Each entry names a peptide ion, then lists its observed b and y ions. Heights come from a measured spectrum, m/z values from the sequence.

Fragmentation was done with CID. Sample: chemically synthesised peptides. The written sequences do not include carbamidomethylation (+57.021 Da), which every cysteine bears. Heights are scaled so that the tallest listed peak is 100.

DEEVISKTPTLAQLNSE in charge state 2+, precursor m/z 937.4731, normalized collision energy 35
349.135 8 y3
374.119 14 b3
462.219 14 y4
473.188 29 b4
586.272 30 b5
590.278 32 y5
644.841 3 y12 2+
661.315 53 y6
673.304 18 b6
701.383 3 y13 2+
706.867 6 b13 2+
750.917 3 y14 2+
763.409 16 b14 2+
774.399 17 y7
801.399 20 b7
815.438 4 y15 2+
820.430 17 b15 2+
863.947 51 b16 2+
875.447 6 y8
879.960 4 y16 2+
902.447 100 b8
972.500 97 y9
999.499 4 b9
1073.547 47 y10
1100.547 19 b10
1201.642 22 y11
1213.631 94 b11
1284.668 52 b12
1288.674 61 y12
1401.758 20 y13
1412.727 37 b13
1500.827 3 y14
1525.811 24 b14

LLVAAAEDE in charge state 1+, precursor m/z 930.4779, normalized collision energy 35
326.244 2 b3
392.130 3 y3
397.281 7 b4
463.167 5 y4
468.318 25 b5
534.204 20 y5
539.355 49 b6
605.241 34 y6
668.398 83 b7
704.310 21 y7
783.425 100 b8

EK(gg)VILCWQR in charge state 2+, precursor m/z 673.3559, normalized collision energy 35
303.178 10 y2
349.216 6 b5 2+
372.188 16 b2
429.231 3 b6 2+
471.256 25 b3
489.257 35 y3
522.271 3 b7 2+
584.340 16 b4
586.300 8 b8 2+
608.835 20 y8 2+
649.287 100 y4
697.424 13 b5
762.372 94 y5
857.455 9 b6
875.456 60 y6
974.524 50 y7
1043.534 6 b7
1171.593 8 b8

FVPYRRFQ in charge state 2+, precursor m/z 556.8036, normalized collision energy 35
247.144 12 b2
294.145 7 y2
303.677 2 y4 2+
332.184 2 b5 2+
344.197 2 b3
385.209 5 y5 2+
410.235 73 b6 2+
433.735 100 y6 2+
450.246 17 y3
483.769 59 b7 2+
507.260 17 b4
606.347 5 y4
663.361 7 b5
769.410 7 y5
819.462 2 b6
866.463 20 y6
965.532 7 y7
966.531 7 b7

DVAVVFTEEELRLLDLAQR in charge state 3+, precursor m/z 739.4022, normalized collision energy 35
215.103 2 b2
286.140 8 b3
303.178 3 y2
358.208 1 y6 2+
374.215 4 y3
385.208 11 b4
484.277 8 b5
487.299 7 y4
492.801 3 y8 2+
549.343 4 y9 2+
602.326 23 y5
613.864 4 y10 2+
631.345 4 b6
678.386 4 y11 2+
694.856 32 b12 2+
715.410 12 y6
732.393 1 b7
751.398 17 b13 2+
793.431 15 y13 2+
807.940 25 b14 2+
828.494 10 y7
861.435 3 b8
865.454 7 b15 2+
866.965 55 y14 2+
916.499 100 y15 2+
921.996 14 b16 2+
957.515 14 b17 2+
966.033 27 y16 2+
984.595 1 y8
990.478 3 b9
1001.552 66 y17 2+
1021.544 5 b18 2+
1119.520 2 b10
1232.604 2 b11
1388.706 2 b12

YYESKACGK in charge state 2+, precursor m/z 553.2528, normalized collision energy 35
204.134 3 y2
327.134 28 b2
364.165 11 y3
390.189 8 y7 2+
435.202 23 y4
451.689 1 b7 2+
456.177 10 b3
471.721 41 y8 2+
480.200 4 b8 2+
543.209 4 b4
563.297 10 y5
650.329 55 y6
671.304 4 b5
742.341 4 b6
779.372 100 y7
902.371 8 b7
942.435 9 y8
959.393 7 b8

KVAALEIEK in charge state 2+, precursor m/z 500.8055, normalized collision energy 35
147.113 2 y1
228.171 6 b2
276.155 3 y2
299.208 2 b3
370.245 3 b4
389.239 9 y3
436.758 2 y8 2+
483.329 12 b5
518.282 5 y4
612.372 6 b6
631.366 9 y5
702.403 14 y6
725.456 6 b7
773.440 100 y7
854.498 13 b8
872.509 74 y8

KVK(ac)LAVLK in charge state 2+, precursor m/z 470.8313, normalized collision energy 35
147.113 22 y1
228.171 4 b2
260.197 33 y2
291.702 1 b5 2+
341.237 2 b6 2+
357.250 1 y6 2+
359.265 10 y3
397.779 3 b7 2+
398.276 6 b3
406.784 13 y7 2+
430.302 12 y4
511.360 8 b4
543.386 21 y5
582.397 18 b5
681.466 93 b6
713.492 74 y6
794.550 90 b7
812.560 100 y7

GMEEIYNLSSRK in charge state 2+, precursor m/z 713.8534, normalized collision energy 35
303.214 2 y2
318.112 7 b3
390.246 8 y3
434.238 3 y7 2+
447.154 19 b4
477.278 31 y4
490.780 6 y8 2+
555.301 21 y9 2+
560.238 10 b5
590.362 20 y5
619.822 31 y10 2+
640.801 3 b11 2+
685.343 6 y11 2+
704.405 62 y6
837.345 3 b7
867.468 100 y7
950.429 6 b8
980.552 32 y8
1037.461 3 b9
1109.595 11 y9
1238.638 6 y10
1280.594 10 b11

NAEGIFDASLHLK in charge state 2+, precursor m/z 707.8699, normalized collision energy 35
260.197 3 y2
315.130 8 b3
372.151 10 b4
397.256 8 y3
465.756 1 y8 2+
485.235 12 b5
510.340 6 y4
522.298 2 y9 2+
550.809 7 y10 2+
578.275 4 b11 2+
597.372 14 y5
615.330 37 y11 2+
632.304 7 b6
634.817 5 b12 2+
650.848 17 y12 2+
668.409 21 y6
747.331 5 b7
783.436 28 y7
818.368 2 b8
905.400 2 b9
930.504 100 y8
1018.484 3 b10
1043.588 11 y9
1100.610 43 y10
1155.543 9 b11
1229.652 10 y11
1268.627 9 b12

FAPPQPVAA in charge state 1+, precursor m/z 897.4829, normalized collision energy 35
541.277 5 b5
582.325 1 y6
679.377 100 y7
737.398 5 b7
808.435 10 b8

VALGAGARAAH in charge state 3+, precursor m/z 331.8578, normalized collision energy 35
156.077 1 y1
171.113 15 b2
227.630 1 y4 2+
284.197 2 b3
355.688 21 y8 2+
412.255 100 b5
447.749 35 y10 2+

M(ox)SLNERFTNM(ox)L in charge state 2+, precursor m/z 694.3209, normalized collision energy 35
235.075 6 b2
279.137 13 y2
348.159 10 b3
374.176 2 b6 2+
393.180 16 y3
399.202 2 y6 2+
462.202 7 b4
463.724 3 y7 2+
494.228 9 y4
498.234 2 b8 2+
520.745 3 y8 2+
555.256 12 b9 2+
577.287 6 y9 2+
591.244 12 b5
620.803 19 y10 2+
628.774 100 b10 2+
641.296 17 y5
747.345 16 b6
797.397 13 y6
894.414 19 b7
926.440 12 y7
995.461 26 b8
1040.483 21 y8
1109.504 19 b9
1153.567 4 y9
1240.599 7 y10

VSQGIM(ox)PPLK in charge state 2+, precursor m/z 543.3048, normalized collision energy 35
187.108 3 b2
315.166 4 b3
357.250 2 y3
372.188 8 b4
386.225 1 y7 2+
450.255 100 y8 2+
454.302 44 y4
485.272 21 b5
493.771 37 y9 2+
601.338 45 y5
632.307 17 b6
714.422 15 y6
771.443 65 y7
899.502 7 y8
939.497 3 b9
986.534 2 y9